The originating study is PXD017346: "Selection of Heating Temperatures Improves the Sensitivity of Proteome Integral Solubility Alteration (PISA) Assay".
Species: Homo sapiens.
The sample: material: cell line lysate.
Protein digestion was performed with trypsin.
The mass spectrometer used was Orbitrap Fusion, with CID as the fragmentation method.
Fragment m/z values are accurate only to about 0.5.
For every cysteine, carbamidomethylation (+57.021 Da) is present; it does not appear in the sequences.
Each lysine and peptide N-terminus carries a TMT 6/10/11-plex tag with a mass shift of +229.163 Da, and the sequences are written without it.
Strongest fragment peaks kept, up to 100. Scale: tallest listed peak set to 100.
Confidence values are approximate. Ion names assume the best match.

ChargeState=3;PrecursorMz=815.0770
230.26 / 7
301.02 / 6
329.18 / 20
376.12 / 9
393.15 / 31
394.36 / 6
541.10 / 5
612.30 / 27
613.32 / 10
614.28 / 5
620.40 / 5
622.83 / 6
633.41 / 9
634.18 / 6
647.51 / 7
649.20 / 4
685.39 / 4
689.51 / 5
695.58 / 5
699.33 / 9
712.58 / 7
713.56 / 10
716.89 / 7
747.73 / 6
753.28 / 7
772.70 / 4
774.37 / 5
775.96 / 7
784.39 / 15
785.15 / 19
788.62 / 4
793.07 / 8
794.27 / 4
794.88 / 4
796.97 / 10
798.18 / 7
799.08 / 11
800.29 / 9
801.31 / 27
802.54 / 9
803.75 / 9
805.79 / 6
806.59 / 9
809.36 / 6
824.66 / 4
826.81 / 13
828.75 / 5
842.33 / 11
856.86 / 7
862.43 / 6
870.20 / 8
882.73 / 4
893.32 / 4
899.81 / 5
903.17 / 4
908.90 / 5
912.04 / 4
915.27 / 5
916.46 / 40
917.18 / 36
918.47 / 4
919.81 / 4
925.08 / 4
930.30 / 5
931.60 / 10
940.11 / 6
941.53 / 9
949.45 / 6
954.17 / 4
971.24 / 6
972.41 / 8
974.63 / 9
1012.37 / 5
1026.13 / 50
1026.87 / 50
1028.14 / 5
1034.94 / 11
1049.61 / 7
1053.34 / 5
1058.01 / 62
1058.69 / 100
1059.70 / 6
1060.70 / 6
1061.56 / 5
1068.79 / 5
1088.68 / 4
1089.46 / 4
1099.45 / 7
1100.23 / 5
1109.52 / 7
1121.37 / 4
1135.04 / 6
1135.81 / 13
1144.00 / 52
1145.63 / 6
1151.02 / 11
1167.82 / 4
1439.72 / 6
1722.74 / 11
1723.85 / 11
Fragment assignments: no assignments
Assignment: none found
Measured neutral mass: 2442.209 Da